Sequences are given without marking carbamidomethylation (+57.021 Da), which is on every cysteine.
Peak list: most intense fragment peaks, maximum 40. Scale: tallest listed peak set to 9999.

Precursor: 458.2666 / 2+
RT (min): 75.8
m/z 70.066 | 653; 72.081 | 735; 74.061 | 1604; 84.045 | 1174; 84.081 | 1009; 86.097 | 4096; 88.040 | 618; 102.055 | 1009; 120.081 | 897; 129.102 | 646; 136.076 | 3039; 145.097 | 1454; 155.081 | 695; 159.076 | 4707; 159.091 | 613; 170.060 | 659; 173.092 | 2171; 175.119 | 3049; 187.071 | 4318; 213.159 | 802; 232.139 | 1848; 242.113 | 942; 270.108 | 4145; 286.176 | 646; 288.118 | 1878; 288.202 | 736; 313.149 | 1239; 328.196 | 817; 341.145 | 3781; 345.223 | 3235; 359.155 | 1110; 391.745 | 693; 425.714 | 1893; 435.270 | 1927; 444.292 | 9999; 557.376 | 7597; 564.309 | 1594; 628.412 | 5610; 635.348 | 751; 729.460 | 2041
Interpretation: DATAIVLGR
Conf.: firm, 99%
Modifications: none; Elemental formula: C39H70N12O13; Calculated mass: 914.5185 Da; Matched intensity: 78%; Cleavages seen: 7 of 8; Organism: Bacillus atrophaeus; Measured neutral mass: 914.519 Da; Residues the ladder does not order: D1-A2
Interpreted peaks:
72.08 imm(V)
74.06 imm(T)
86.10 imm(L/I)
88.04 a1
145.10 int AT-CO
155.08 int AT-H2O
159.08 a2
173.09 int AT
175.12 y1
187.07 b2
213.16 int IV
232.14 y2
270.11 b3-H2O
286.18 int TAI
288.12 b3
328.20 y3-NH3
341.15 b4-H2O
345.22 y3
359.16 b4
391.75 y8-H2O++
444.29 y4
557.38 y5
628.41 y6
729.46 y7

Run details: Material from Bacillus atrophaeus ATCC 9372 was analysed. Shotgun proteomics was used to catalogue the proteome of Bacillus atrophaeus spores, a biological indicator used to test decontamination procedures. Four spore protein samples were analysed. Enzyme: trypsin. Run on Q Exactive HF.